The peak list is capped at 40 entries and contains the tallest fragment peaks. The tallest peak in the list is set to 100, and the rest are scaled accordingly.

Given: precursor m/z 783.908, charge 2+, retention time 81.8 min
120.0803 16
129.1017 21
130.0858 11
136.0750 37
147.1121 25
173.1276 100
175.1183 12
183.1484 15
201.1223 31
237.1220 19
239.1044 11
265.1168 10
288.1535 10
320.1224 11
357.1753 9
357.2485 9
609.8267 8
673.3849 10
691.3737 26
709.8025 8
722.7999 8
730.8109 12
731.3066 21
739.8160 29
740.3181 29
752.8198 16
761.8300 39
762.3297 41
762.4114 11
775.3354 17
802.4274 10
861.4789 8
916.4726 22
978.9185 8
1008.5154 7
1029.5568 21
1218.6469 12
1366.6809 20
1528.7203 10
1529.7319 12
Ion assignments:
y1: 147.1121
y6: 673.3849
y7: 802.4274
y8: 916.4726
y9: 1029.5568
y12: 1366.6809
b2: 201.1223
b3: 288.1535
y1-H2O: 129.1017
y1-NH3: 130.0858
b4-H2O: 357.1753
a2: 173.1276
imm. Y: 136.0750
Sequence: TVSSYLNEENALVK
Conf.: 99%
Other possibilities: none close
Formula: C68H111N17O25
Calculated monoisotopic mass: 1565.7937 Da
Intensity explained: 44%
Cleavages seen: 7 of 13
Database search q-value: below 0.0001
Observed mass: 1565.801 Da
Order taken from the database: T1-V2, S4-Y5, E9-V13

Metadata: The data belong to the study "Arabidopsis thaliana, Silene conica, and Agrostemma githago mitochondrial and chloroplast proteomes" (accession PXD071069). Sample conditions: organism: Arabidopsis thaliana; strain: Col-0; material: purified chloroplasts from rosette leaves; time: about 9 weeks after sowing; medium: potting mix, short day (10 h light); extract: PreOmics iST lysis, S-trap tryptic digest. Proteins were cut into peptides with trypsin. The fragmentation method was HCD, and the measurements were made on Q Exactive HF.